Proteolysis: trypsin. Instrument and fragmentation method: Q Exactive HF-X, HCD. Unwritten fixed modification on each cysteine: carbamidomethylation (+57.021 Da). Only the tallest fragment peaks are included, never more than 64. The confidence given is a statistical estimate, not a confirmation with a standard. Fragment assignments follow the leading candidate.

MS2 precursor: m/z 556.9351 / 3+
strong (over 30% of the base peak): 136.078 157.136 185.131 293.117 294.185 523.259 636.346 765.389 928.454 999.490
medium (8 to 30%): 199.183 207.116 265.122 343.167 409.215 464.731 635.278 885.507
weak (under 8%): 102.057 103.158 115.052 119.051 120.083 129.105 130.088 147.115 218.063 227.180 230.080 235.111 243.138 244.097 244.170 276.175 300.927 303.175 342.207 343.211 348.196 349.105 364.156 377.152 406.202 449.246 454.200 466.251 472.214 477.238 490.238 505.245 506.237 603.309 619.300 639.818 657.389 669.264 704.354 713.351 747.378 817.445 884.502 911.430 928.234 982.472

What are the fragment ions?
466.251 [y3], 603.309 [y4], 704.354 [y5], 817.445 [y6], 639.818 [y10^2+], 713.351 [y11^2+], 115.052 [b2], 244.097 [b3], 102.057 [immonium E], 120.083 [immonium F], 136.078 [immonium Y]

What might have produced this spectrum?
GGEFGCMIITHYQR
Est. probability: 99%
Next best: none in contention
Another precursor seems to contribute: LAYEINDFK, charge 2, m/z 556.79; its peaks: 147.115 [y1], 185.131 [b2], 294.185 [y2], 348.196 [b3], 409.215 [y3], 523.259 [y4], 636.346 [y5], 765.389 [y6], 928.454 [y7], 999.490 [y8]